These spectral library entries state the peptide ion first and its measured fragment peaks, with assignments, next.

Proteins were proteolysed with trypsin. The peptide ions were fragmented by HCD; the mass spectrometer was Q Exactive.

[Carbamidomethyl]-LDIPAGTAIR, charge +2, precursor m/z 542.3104
    [76.156,2]
    [83.713,3]
    [84.045,2]
    [84.081,3]
    [86.097,100] <imm L/I>
    [88.040,2] <imm D>
    [96.778,2]
    [110.072,2]
    [120.081,11]
    [126.055,2]
    [129.102,6]
    [130.086,3]
    [136.076,2]
    [143.118,28] <a1>
    [144.065,15]
    [147.113,6]
    [157.133,4] <int AI-CO>
    [171.076,3]
    [171.113,3] <b1>
    [175.119,6] <y1>
    [183.149,2]
    [185.129,3] <int AI>
    [187.144,10]
    [189.087,26]
    [197.128,3]
    [199.071,9]
    [200.139,4]
    [214.154,3]
    [215.139,8]
    [217.082,22]
    [228.133,5]
    [229.117,4] <int DI>
    [249.123,2]
    [258.144,8] <a2>
    [260.197,4]
    [284.160,7]
    [286.139,45] <b2>
    [300.156,2]
    [312.155,17]
    [330.168,3]
    [341.219,2]
    [343.203,6] <y7^2+>
    [361.245,2]
    [399.222,3] <b3>
    [413.203,5]
    [418.268,5]
    [431.213,3]
    [463.290,5]
    [505.298,15]
    [515.282,10]
    [532.785,2]
    [588.348,3] <y6>
    [589.297,2]
    [652.366,25]
    [685.398,46] <y7>
    [735.404,5]
    [742.417,8]
    [753.413,59]
    [785.323,4]
    [798.482,6] <y8>
    [800.415,2]
    [828.519,4]
    [866.498,17]
    [913.514,4] <y9>
Confidence in the match: 85%

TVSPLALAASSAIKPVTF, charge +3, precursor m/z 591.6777
    [129.102,28]
    [157.134,6] <int LA-CO>
    [166.086,41] <y1>
    [169.134,8] <int PV-CO>
    [173.128,100] <a2>
    [183.149,5] <int PL-CO>
    [185.092,5] <int SP>
    [185.128,4] <int LA>
    [197.128,10] <int PV>
    [201.123,49] <b2>
    [211.144,7] <int PL>
    [228.098,5] <int ASS-H2O>
    [242.186,4] <int IK>
    [246.108,5] <int ASS>
    [249.124,4] <y2-H2O>
    [256.165,3] <int ALA>
    [267.134,29] <y2>
    [272.161,2] <int SAI>
    [280.166,6] <int SPL-H2O>
    [282.181,13] <int PLA>
    [288.154,10] <b3>
    [298.176,19] <int SPL>
    [307.213,3]
    [317.145,4] <int AASS>
    [325.224,10] <int KPV>
    [331.198,4]
    [341.710,6]
    [353.218,7]
    [359.191,8] <int SSAI>
    [369.213,18] <int SPLA>
    [377.228,10]
    [395.268,6] <int PLAL>
    [412.748,4]
    [426.271,13] <int KPVT>
    [430.230,5]
    [463.254,38] <y4>
    [464.252,7]
    [466.303,5] <int PLALA>
    [482.296,13]
    [535.323,5]
    [537.336,6] <int PLALAA>
    [539.358,4]
    [551.320,7] <b6-H2O>
    [553.335,11]
    [569.328,16] <b6>
    [573.342,8] <y5-H2O>
    [574.337,4]
    [596.379,7]
    [624.373,11]
    [664.401,8] <b7-H2O>
    [682.412,13] <b7>
    [693.389,7]
    [697.424,4]
    [704.433,24] <y6>
    [711.400,3]
    [735.438,8] <b8-H2O>
    [753.455,7] <b8>
    [775.470,14] <y7>
    [784.454,4]
    [851.468,6]
    [862.501,13] <y8>
    [949.536,13] <y9>
    [1020.571,7] <y10>
    [1091.613,5] <y11>
Confidence in the match: 99%

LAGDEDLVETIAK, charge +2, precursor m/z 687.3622
    [96.772,10]
    [96.779,12]
    [101.071,12]
    [102.055,12] <imm E>
    [120.081,34]
    [129.102,30] <y1-H2O>
    [130.086,9] <y1-NH3>
    [136.076,24]
    [143.118,18]
    [147.113,21] <y1>
    [157.133,93] <a2>
    [159.091,54]
    [169.133,13]
    [175.119,38]
    [185.128,72] <b2>
    [185.164,10]
    [187.086,11]
    [187.107,12]
    [197.128,12]
    [200.139,9] <y2-H2O>
    [201.123,13] <y2-NH3>
    [211.143,8]
    [213.087,27]
    [213.159,21]
    [215.139,31]
    [218.150,21] <y2>
    [238.119,8]
    [242.149,16] <b3>
    [243.133,26]
    [244.092,10] <int AGD>
    [258.125,13]
    [284.123,29]
    [302.134,16]
    [342.202,11] <int LVE>
    [357.177,12] <b4>
    [409.281,17]
    [427.291,14]
    [432.281,17] <y4>
    [442.207,14]
    [470.204,14]
    [543.305,18]
    [561.324,26] <y5>
    [619.344,16]
    [660.394,32] <y6>
    [671.349,33]
    [773.481,20] <y7>
    [786.377,100]
    [788.398,9]
    [789.420,8]
    [885.445,68]
    [888.506,31] <y8>
    [889.480,14]
    [903.464,8]
    [917.476,10]
    [918.466,9]
    [1017.540,20] <y9>
    [1031.554,11]
    [1071.529,19]
    [1132.573,11] <y10>
    [1142.564,11]
    [1143.554,9]
    [1189.593,70] <y11>
    [1260.634,25] <y12>
    [1261.620,9]
Confidence in the match: 99%

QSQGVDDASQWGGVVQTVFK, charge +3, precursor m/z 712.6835
    [147.113,21] <y1>
    [157.134,25]
    [159.077,13]
    [159.092,100] <imm W>
    [169.133,21]
    [171.112,15]
    [173.129,17]
    [175.119,43]
    [185.129,15]
    [197.129,24] <y3^2+>
    [201.124,25]
    [211.144,14]
    [213.087,21]
    [215.139,18]
    [216.098,14] <b2>
    [228.134,14]
    [229.117,15]
    [243.134,17]
    [246.091,15]
    [258.145,14]
    [288.203,16]
    [294.181,18] <y2>
    [342.129,20]
    [342.239,23]
    [384.151,14] <b4-NH3>
    [441.197,20]
    [483.216,14] <b5-NH3>
    [484.253,15]
    [494.298,15] <y4>
    [554.283,16]
    [578.281,15]
    [599.304,16]
    [617.370,15]
    [621.342,96]
    [622.358,19] <y5>
    [673.331,21]
    [688.396,45]
    [703.857,43]
    [707.352,16]
    [721.430,39] <y6>
    [730.295,18] <b7>
    [765.373,13]
    [801.483,42]
    [821.383,17]
    [822.392,23]
    [828.502,18]
    [834.445,20]
    [869.437,15]
    [870.452,21]
    [877.521,38] <y8>
    [900.561,14]
    [934.538,98] <y9>
    [934.966,16]
    [936.460,19]
    [968.465,17]
    [969.462,26]
    [998.417,17] <b10-H2O>
    [1011.576,19]
    [1016.431,17] <b10>
    [1068.533,13]
    [1069.538,13]
    [1120.617,41] <y10>
    [1241.682,21]
    [1292.635,14]
Confidence in the match: 99%